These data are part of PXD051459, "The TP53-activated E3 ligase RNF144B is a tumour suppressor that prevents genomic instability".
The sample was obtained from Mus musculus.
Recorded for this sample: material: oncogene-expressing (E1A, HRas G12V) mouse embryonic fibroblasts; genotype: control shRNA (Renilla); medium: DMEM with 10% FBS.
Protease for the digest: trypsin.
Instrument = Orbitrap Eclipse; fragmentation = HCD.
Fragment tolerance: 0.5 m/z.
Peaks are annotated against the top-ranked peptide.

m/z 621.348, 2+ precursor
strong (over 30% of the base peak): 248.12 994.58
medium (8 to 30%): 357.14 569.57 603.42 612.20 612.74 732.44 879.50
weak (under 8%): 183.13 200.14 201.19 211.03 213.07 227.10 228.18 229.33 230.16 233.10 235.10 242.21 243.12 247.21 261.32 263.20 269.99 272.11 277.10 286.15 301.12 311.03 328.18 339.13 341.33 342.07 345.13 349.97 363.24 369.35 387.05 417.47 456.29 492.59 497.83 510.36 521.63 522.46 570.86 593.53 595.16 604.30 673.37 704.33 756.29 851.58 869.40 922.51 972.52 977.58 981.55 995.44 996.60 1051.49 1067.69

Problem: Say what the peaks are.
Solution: y2 at 248.12, y3 at 363.24, y4 at 510.36, y5 at 673.37, y8 at 972.52, b3 at 369.35, b4 at 456.29, b5 at 569.57, b6 at 732.44, b7 at 879.50, b8 at 994.58, y2-H2O at 230.16, b8-NH3 at 977.58, a2 at 242.21, a3 at 341.33, a7 at 851.58, precursor-H2O 2+ at 612.20, b8 M+1 at 995.44

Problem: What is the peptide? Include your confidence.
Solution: RLVSLYFDTK
Confidence: 99%

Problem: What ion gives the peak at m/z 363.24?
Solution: m/z 363.24, ion y3, the last 3 residues (DTK), charge 1+.

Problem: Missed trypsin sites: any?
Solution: 1 altogether: after R1.

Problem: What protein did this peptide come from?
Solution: 26S proteasome non-ATPase regulatory subunit 11 (Psmd11, Q8BG32), residues 132 to 141.